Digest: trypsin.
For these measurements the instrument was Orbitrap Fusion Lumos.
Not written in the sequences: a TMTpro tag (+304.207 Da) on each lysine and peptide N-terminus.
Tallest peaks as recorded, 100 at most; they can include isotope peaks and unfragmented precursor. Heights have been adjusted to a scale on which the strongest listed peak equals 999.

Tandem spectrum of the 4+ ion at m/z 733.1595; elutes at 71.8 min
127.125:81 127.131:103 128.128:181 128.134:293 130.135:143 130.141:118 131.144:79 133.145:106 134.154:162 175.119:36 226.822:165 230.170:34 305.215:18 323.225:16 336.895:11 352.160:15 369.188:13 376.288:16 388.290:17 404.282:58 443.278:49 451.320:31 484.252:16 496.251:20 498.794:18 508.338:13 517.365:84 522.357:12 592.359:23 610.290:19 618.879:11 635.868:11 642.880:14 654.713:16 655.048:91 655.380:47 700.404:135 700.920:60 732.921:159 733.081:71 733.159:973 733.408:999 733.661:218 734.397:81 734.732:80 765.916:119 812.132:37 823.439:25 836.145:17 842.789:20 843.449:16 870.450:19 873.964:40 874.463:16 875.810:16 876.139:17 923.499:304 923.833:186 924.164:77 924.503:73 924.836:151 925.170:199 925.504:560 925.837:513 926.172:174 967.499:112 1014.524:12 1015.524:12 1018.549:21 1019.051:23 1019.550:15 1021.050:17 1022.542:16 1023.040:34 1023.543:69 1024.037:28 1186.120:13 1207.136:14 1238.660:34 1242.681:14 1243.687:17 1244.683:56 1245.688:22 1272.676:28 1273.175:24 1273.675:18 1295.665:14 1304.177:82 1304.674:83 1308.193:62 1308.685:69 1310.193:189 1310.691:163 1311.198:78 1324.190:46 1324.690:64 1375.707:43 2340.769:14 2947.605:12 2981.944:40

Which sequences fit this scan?
#1 VLPDRQAVTMDKPFLNAYSR 99%

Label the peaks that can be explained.
127.13 reporter ion, 127.13 reporter ion, 128.13 reporter ion, 128.13 reporter ion, 130.14 reporter ion, 130.14 reporter ion, 131.14 reporter ion, 133.15 reporter ion, 134.15 reporter ion, 175.12 y_1, 305.22 tag ion, 369.19 PDR internal, 376.29 a_1, 404.28 b_1, 443.28 b_5²⁺, 484.25 y_8²⁺, 496.25 y_4, 498.79 b_6-NH3²⁺, 517.37 b_2, 592.36 b_8²⁺, 610.29 y_5, 642.88 b_9²⁺, 655.05 b_12³⁺, 655.38 b_12³⁺ iso1, 700.40 y_9²⁺, 733.16 parent⁴⁺, 733.41 parent⁴⁺ iso1, 733.66 parent⁴⁺ iso2, 765.92 b_11²⁺, 812.13 b_16³⁺, 823.44 y_11²⁺, 842.79 y_19³⁺, 870.45 y_7, 873.96 y_12²⁺, 874.46 y_12²⁺ iso1, 923.50 y_13²⁺, 967.50 y_8, 1014.52 y_15-NH3²⁺, 1023.04 y_15²⁺, 1023.54 y_15²⁺ iso1, 1024.04 y_15²⁺ iso2, 1207.14 y_18²⁺